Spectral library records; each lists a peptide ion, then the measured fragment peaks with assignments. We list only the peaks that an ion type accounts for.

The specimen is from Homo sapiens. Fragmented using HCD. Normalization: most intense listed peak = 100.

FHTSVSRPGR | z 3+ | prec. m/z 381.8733
110.072 37 imm(H)
112.087 2 imm(R-NH3)
120.081 20 imm(F)
159.113 5 internal SV-CO
161.092 3 internal TS-CO
165.101 2 y3++
171.077 1 internal TS-H2O
175.119 6 y1
187.108 1 internal SV
189.087 4 internal TS
232.141 1 y2
257.140 13 a2
285.135 30 b2
286.667 2 y5++
311.182 1 y3-H2O
312.167 5 y3-NH3
329.193 16 y3
332.849 35 y9+++
336.205 3 y6++
370.711 1 y7-H2O++
375.869 10 p-H2O+++
379.717 18 y7++
421.236 12 y8-H2O++
430.241 100 y8++
468.270 2 y4-NH3
489.766 7 y9-H2O++
498.771 10 y9++
555.301 15 y5-NH3
572.330 2 y5
654.368 5 y6-NH3
671.394 1 y6
741.401 3 y7-NH3
758.434 2 y7
Match confidence: 99%

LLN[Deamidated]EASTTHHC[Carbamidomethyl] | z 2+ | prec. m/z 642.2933
102.056 8 imm(E)
110.072 32 imm(H)
133.044 23 imm(C(cam))
179.050 4 y1
199.182 100 a2
227.177 25 b2
316.109 19 y2
371.652 3 y6++
453.165 13 y3
520.699 9 y9-NH3++
529.202 23 y9++
554.215 4 y4
585.747 11 y10++
655.265 9 y5
742.301 20 y6
813.330 18 y7
1039.383 11 y9-H2O
1040.380 13 y9-NH3
1057.405 52 y9
Match confidence: 99%